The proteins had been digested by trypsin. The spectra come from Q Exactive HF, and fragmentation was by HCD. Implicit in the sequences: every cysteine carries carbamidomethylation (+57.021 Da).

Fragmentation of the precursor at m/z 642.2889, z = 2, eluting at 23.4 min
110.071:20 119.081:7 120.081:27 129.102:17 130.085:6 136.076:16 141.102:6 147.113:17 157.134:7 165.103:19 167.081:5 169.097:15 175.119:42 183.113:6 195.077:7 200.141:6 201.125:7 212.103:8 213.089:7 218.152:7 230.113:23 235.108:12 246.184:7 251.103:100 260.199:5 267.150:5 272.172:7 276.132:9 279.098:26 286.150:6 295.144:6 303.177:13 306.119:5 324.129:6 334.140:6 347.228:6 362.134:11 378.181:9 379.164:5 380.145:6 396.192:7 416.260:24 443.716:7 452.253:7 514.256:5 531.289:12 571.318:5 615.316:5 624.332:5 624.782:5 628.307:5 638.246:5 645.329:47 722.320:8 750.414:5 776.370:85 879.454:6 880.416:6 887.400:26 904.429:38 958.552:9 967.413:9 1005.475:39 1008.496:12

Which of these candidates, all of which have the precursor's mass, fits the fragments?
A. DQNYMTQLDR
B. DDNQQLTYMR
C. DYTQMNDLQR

C - DYTQMNDLQR.

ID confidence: 99%
Matched peaks: y1 175.119 | y2 303.177 | y3 416.260 | y4 531.289 | y5 645.329 | y6 776.370 | y7 904.429 | y8 1005.475 | b2 279.098 | b3 380.145 | y2-NH3 286.150 | y4-NH3 514.256 | y5-NH3 628.307 | y7-NH3 887.400 | y7-H2O 2+ 443.716 | b3-H2O 362.134 | a2 251.103 | int TQ-H2O 212.103 | int TQ 230.113 | Y immonium 136.076